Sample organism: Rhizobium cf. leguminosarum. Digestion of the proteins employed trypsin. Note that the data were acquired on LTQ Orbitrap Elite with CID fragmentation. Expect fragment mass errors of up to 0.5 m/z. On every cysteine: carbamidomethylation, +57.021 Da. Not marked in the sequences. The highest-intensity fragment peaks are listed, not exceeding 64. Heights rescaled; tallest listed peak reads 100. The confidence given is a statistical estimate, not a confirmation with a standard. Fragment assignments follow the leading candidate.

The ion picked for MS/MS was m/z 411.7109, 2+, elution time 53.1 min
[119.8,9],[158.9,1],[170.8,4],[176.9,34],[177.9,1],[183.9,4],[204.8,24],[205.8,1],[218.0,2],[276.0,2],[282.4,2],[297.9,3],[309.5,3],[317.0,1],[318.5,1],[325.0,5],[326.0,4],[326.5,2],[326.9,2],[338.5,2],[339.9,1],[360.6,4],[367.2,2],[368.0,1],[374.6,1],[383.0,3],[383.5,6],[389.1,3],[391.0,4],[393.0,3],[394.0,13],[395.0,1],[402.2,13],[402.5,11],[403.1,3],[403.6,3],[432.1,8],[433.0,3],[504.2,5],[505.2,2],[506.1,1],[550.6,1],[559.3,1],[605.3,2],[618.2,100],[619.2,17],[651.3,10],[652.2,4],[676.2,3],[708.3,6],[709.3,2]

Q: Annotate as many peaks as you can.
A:
ion	m/z
y4	432.1
y5	618.2
y5 2+	309.5
y6 2+	383.0
b2	204.8
b3	391.0
b6	676.2
a2	176.9
precursor-H2O 2+	402.5
imm F	119.8
y4 isotope	433.0
y5 isotope	619.2

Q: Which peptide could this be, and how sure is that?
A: {"GFWDVAK": "99%"}

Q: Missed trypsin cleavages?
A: Missed sites: 0.

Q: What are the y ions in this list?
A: y4, y5 and y6.

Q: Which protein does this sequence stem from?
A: Peptidase (A4U53_34435, A0A179BB10, Rhizobium leguminosarum), residues 209 to 215; the same sequence is also encoded elsewhere (other genes: 19).